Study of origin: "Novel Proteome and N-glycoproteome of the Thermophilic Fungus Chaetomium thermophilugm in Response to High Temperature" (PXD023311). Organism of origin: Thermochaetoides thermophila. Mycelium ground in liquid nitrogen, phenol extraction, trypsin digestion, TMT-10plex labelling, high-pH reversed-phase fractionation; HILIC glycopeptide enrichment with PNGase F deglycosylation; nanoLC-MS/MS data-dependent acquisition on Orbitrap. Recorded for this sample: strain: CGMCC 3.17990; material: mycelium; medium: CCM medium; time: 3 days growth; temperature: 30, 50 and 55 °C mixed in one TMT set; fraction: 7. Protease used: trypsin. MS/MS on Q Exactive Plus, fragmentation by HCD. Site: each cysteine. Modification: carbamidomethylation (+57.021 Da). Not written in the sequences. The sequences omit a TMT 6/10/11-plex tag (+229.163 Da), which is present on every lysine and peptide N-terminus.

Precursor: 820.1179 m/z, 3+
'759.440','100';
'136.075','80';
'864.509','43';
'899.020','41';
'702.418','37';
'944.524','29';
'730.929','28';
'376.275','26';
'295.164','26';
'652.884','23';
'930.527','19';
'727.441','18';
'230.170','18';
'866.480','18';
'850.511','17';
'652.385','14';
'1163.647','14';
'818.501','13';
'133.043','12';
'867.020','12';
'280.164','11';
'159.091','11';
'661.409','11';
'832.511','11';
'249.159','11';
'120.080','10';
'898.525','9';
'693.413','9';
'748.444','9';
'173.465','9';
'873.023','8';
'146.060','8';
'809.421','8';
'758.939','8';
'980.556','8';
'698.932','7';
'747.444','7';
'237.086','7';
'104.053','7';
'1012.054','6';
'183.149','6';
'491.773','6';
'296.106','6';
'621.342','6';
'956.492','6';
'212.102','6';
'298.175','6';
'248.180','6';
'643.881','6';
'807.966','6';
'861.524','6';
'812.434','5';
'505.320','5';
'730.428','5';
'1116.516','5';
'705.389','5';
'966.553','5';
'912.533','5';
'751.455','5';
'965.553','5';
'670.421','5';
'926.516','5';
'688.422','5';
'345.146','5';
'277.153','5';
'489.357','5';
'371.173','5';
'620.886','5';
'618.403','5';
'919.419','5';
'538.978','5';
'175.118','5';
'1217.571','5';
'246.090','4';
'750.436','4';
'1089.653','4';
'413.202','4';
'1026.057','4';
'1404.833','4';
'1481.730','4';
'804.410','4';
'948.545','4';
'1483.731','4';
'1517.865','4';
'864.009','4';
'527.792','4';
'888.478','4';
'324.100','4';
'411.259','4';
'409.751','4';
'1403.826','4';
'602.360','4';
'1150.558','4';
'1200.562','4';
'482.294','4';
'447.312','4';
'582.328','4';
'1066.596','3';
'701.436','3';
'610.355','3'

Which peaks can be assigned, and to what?
y2 +YI at 295.164, b6(2+) at 602.360, b7(2+) +T at 652.884, b8 +V at 1403.826, b8(2+) at 702.418, b9(2+) +G at 730.929, b10 +G at 1517.865, b10(2+) at 759.440, b11(2+) +P at 807.966, b12(2+) +L at 864.509, b13(2+) +C at 944.524, b14(2+) +Y at 1026.057, y2-H2O at 277.153, b7-H2O(2+) at 643.881, b8-H2O(2+) at 693.413, b10-H2O(2+) at 750.436, int(GGP) at 212.102, int(CY-CO) at 296.106, int(CY) at 324.100, int(PLC) at 371.173, imm(M) at 104.053, imm(C(cam)) at 133.043, imm(Y) at 136.075, intact tag at 230.170, b8 isotope at 1404.833

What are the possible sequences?
1) IKELM(ox)NTVGGPLCYIYI (confidence 0.99)

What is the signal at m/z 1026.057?
The identity of the m/z 1026.057 peak is b14(2+): the first 14 residues (IKELMNTVGGPLCY), charge 2+.

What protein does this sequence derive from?
Tyrosinase copper-binding domain-containing protein (CTHT_0018720, G0S2W4, Chaetomium thermophilum), residues 366 to 382.

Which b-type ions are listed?
b6, b7, b8, b9, b10, b11, b12, b13 and b14.